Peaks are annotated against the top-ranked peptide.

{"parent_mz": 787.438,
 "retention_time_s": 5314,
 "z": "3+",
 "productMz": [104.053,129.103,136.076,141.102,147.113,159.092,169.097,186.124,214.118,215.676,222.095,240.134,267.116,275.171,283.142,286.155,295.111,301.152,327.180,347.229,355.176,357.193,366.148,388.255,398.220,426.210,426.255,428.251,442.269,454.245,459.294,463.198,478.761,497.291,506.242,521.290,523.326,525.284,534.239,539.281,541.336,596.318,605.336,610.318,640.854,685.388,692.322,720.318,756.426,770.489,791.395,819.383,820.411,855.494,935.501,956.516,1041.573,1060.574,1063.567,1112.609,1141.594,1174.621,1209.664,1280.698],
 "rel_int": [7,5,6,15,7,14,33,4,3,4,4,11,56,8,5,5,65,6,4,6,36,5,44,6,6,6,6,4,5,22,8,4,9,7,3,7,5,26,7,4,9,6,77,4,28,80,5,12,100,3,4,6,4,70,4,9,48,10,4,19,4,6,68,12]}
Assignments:
- y8, 956.516
- y8 2+, 478.761
- y11 +GGA, 1141.594
- b2 2+ +KK, 129.103
- b19-NH3 2+, 1041.573
- Y immonium, 136.076
Possible sequences:
1. KKIPFTDIYIGGAPQEVLQSR | 0.60
Precursor neutral mass: 2359.292 Da
Further peaks fit a co-eluting peptide: MYAPAWVAPEALQK, 2+, precursor 787.91. Ions: y1 147.113, y2 275.171, b2 295.111, b3 366.148, y3 388.255, y4 459.294, b4 463.198, b5 534.239, y6 685.388, b6 720.318, y7 756.426, b7 819.383, y8 855.494, y10 1112.609, y11 1209.664, y12 1280.698

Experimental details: The sample material stems from Mus musculus. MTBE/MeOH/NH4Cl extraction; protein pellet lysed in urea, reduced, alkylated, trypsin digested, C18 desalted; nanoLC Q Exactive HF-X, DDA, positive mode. Experimental condition: genotype: wild type; health: healthy. Cleavage enzyme: trypsin. Fragmentation was carried out by HCD, with Q Exactive HF-X as the instrument.